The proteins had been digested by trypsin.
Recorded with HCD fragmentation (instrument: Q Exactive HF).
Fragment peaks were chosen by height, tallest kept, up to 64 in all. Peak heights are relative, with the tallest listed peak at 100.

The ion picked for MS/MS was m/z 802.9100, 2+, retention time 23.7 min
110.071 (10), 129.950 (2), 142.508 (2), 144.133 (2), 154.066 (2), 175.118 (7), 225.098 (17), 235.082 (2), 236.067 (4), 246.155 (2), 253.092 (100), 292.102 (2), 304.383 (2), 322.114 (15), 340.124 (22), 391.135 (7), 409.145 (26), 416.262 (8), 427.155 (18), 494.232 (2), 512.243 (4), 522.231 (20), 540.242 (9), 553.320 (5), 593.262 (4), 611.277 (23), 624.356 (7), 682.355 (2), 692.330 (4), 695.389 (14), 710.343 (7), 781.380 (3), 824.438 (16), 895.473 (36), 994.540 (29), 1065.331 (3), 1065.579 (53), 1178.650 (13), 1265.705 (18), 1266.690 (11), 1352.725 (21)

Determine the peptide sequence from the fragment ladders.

For the precursor at m/z 802.9100 in charge state 2+, the neutral mass is 1603.805 Da.

From the C-terminus, the y series, with water plus one proton (19.018) as its origin:
y1 175.118: +156.100 = R
y2 246.155: +71.037 = A
y4 416.262: +170.107 = possibly A + V, or G + L/I (order not shown)
y5 553.320: +137.058 = H
y6 624.356: +71.036 = A
y7 695.389: +71.033 = A
y8 824.438: +129.049 = E
y9 895.473: +71.035 = A
y10 994.540: +99.067 = V
y11 1065.579: +71.039 = A
y12 1178.650: +113.071 = L/I
y14 1352.725: +174.075 = possibly S + S
Intact peptide (MH+) less the final y ion: 252.09 = possibly D + H (order not shown)

b-ion series, N-terminus onward, starting at 1.007 (a proton):
b2 253.092: +252.085 = possibly D + H (order not shown)
b3 340.124: +87.032 = S
b4 427.155: +87.031 = S
b5 540.242: +113.087 = L/I
b6 611.277: +71.035 = A
b7 710.343: +99.066 = V
b8 781.380: +71.037 = A

What the steps support is (252.085 Da)SSLAVAEAAH(170.107 Da)AR; they leave the rest open. Each L may be isoleucine.

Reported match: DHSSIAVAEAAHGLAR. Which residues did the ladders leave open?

252.085 = DH (calculated 252.086)
170.107 = GL (calculated 170.106)
The whole peptide comes to 1603.807 Da, against 1603.805 measured.

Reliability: 99%
Labelled peaks: immonium H at 110.071, y(1) at 175.118, a(2) at 225.098, b(2)-H2O at 235.082, y(2) at 246.155, b(2) at 253.092, b(3)-H2O at 322.114, b(3) at 340.124, b(4)-H2O at 409.145, y(4) at 416.262, b(4) at 427.155, a(5) at 512.243, b(5)-H2O at 522.231, b(5) at 540.242, y(5) at 553.320, b(6)-H2O at 593.262, b(6) at 611.277, y(6) at 624.356, a(7) at 682.355, b(7)-H2O at 692.330, y(7) at 695.389, b(7) at 710.343, b(8) at 781.380, y(8) at 824.438, y(9) at 895.473, y(10) at 994.540, y(11) at 1065.579, y(12) at 1178.650, y(13) at 1265.705, y(14) at 1352.725